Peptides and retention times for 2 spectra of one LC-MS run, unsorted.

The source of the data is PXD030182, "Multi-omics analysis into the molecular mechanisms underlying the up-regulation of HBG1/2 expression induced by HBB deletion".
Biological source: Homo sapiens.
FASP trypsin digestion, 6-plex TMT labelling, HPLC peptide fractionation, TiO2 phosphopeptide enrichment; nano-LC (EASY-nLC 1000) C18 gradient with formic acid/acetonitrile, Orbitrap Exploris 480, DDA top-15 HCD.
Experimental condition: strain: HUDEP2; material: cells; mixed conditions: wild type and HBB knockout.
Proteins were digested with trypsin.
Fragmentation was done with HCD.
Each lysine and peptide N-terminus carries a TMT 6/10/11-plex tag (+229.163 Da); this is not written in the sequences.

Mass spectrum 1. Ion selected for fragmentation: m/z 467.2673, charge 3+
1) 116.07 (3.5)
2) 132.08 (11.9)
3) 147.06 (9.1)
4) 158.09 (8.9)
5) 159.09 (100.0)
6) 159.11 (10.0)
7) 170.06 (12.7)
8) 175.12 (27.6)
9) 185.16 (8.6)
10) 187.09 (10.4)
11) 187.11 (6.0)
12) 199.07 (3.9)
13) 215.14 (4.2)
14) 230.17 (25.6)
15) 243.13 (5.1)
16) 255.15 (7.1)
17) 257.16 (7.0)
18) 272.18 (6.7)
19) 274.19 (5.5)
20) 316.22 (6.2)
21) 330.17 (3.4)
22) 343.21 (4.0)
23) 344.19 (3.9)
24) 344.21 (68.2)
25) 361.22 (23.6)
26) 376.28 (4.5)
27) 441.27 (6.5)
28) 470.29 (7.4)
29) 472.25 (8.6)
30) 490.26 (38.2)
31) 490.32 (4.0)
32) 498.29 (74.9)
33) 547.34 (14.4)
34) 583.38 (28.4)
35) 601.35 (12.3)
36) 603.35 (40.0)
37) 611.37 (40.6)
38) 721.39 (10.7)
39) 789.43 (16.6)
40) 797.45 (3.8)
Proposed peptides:
1) NPGLWLESVR	high
Ion assignments:
y1	175.12
y2	274.19
y3	361.22
y4	490.26
y5	603.35
y6	789.43
b1	344.21
b2	441.27
b3	498.29
b4	611.37
b5	797.45
y1-NH3	158.09
y2-NH3	257.16
y3-H2O	343.21
y3-NH3	344.19
y4-H2O	472.25
a1	316.22
a3	470.29
a4	583.38
internal SV-CO	159.11
internal SV	187.11
internal LE-CO	215.14
internal LE	243.13
internal LES	330.17
imm W	159.09
whole tag	230.17
RT: 94.1 min

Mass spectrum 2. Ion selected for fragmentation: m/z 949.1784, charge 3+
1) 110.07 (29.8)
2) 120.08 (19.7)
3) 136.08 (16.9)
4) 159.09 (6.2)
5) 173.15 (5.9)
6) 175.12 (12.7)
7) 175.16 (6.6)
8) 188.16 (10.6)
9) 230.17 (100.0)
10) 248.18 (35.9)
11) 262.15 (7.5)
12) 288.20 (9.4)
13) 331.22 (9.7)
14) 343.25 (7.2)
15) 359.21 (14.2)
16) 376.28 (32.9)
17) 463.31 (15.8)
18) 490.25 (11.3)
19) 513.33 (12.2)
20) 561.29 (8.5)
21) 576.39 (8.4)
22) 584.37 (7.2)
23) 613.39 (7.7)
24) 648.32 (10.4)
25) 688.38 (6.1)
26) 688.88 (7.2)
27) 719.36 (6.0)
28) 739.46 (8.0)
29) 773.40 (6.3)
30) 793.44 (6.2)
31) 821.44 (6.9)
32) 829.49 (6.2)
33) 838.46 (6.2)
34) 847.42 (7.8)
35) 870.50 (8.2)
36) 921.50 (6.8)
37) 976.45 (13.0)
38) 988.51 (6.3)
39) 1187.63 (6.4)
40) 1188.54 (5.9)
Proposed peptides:
1) EMASAQEPDKLSMVMYLSK	high
Ion assignments:
y1	376.28
y2	463.31
y3	576.39
y4	739.46
y5	870.50
y8	1187.63
y10++	829.49
b1	359.21
b2	490.25
b3	561.29
b4	648.32
b5	719.36
b6	847.42
b7	976.45
b9	1188.54
b10++	773.40
b14++	988.51
b11-NH3++	821.44
a1	331.22
imm Y	136.08
whole tag	230.17
RT: 109.4 min